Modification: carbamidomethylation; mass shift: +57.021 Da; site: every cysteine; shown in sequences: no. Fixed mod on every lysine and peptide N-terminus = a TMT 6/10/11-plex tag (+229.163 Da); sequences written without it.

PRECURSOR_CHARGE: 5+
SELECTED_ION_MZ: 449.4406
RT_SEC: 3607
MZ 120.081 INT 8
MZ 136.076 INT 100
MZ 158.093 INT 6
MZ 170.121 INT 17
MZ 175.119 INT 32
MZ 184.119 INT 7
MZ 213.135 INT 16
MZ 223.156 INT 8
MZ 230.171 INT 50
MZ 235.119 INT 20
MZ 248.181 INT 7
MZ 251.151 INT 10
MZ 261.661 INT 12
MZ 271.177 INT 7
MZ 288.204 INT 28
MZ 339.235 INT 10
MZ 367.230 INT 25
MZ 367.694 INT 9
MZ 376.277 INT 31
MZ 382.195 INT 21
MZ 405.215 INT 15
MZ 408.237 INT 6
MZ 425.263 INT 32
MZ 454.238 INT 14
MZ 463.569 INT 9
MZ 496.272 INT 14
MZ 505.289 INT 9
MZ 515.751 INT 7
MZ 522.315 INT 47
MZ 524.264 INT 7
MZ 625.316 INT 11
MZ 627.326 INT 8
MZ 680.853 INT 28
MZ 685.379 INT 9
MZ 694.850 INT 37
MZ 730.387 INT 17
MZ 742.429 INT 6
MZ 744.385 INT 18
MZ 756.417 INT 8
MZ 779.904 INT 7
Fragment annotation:
y(1) +R	175.119
y(2) +L	288.204
y(3) +H	425.263
y(3)^2	213.135
y(4) +P	522.315
y(4)^2	261.661
y(5) +Y	685.379
y(6) +A	756.417
b(1) +H	367.230
b(1)^2	184.119
b(2) +E	496.272
b(3) +E	625.316
b(6)^2 +HER	524.264
b(7)^3 +P	382.195
b(9)^2 +PF	694.850
b(9)^3	463.569
b(10)^2 +V	744.385
b(11)^2 +A	779.904
y(1)-NH3	158.093
y(2)-NH3	271.177
y(3)-NH3	408.237
y(4)-NH3	505.289
b(6)-NH3^2	515.751
a(1)	339.235
int. HL-CO	223.156
int. PH	235.119
int. HL	251.151
Imm-F	120.081
Imm-Y	136.076
intact tag	230.171
Top hit: HEEHERPPFVAYPHLR, probability 0.99
Formula: C100[13C]4H152N29[15N]O26 | Theoretical neutral mass: 2242.1599 Da | Precursor mass error: +3.0 ppm | Protein's organism: Mus musculus | Precursor neutral mass: 2242.167 Da

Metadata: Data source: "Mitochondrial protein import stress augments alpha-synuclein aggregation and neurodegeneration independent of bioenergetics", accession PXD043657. Species: Mus musculus. Conditions of this sample: material: spinal cord, Triton X-100 insoluble fraction; extract: 0.5% Triton X-100 insoluble fraction. The digestion used trypsin. Acquisition was done on Orbitrap Fusion Lumos.